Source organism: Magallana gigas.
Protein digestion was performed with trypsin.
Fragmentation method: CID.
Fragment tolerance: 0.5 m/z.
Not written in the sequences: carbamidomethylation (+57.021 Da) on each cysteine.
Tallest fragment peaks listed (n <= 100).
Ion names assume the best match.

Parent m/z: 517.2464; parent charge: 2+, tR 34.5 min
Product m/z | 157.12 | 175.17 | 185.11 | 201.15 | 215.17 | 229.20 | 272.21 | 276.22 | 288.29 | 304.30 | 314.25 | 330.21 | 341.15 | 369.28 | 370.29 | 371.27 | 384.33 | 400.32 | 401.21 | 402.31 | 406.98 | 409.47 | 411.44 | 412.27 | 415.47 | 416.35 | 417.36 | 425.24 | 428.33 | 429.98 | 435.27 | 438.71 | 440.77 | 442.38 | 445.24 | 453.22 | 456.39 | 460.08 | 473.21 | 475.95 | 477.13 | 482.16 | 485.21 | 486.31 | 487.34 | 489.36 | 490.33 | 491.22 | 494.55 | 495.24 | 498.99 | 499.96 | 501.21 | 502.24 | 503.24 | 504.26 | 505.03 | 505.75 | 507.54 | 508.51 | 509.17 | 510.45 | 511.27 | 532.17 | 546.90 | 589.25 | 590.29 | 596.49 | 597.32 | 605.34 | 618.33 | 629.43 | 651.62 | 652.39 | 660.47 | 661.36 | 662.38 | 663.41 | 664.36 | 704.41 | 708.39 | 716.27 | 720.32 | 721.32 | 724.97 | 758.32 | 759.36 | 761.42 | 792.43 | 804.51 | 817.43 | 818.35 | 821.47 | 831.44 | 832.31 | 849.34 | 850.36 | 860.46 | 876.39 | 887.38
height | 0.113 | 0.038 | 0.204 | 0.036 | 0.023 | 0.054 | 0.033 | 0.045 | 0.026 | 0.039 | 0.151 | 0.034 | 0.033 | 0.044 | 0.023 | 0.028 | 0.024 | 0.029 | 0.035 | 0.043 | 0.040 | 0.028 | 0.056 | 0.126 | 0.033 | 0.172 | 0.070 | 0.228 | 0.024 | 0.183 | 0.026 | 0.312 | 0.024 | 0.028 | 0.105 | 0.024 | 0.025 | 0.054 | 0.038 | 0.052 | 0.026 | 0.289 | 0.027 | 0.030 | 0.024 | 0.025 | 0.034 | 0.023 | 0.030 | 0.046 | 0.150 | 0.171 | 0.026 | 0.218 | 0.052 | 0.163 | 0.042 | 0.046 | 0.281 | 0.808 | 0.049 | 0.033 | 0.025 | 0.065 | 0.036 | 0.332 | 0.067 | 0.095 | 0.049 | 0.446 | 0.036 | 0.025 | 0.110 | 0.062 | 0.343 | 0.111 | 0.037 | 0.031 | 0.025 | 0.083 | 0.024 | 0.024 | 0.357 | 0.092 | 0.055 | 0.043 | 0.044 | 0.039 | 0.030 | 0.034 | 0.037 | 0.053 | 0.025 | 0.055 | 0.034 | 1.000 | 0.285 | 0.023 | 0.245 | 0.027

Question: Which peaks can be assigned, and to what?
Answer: y2 at 276.22; y4 at 502.24; y5 at 589.25; y6 at 720.32; y7 at 849.34; y7++ at 425.24; b2 at 185.11; b3 at 314.25; b4 at 445.24; b5 at 532.17; b7 at 758.32; b8 at 887.38; y4-NH3 at 485.21; y7-H2O++ at 416.35; a2 at 157.12; a5 at 504.26; prec-H2O++ at 508.51; y4 iso1 at 503.24; y5 iso1 at 590.29; y6 iso1 at 721.32; y7 iso1 at 850.36

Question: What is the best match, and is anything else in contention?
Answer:
1. AIEMSPEEK: high

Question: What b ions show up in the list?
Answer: b2, b3, b4, b5, b7 and b8.

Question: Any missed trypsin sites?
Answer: None.

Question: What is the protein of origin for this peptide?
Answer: Outer dynein arm-docking complex subunit 4 (A0A8W8L5T0), residues 46 to 54 (not unique: other genes encoding it, 2).

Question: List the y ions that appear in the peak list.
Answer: y2, y4, y5, y6 and y7.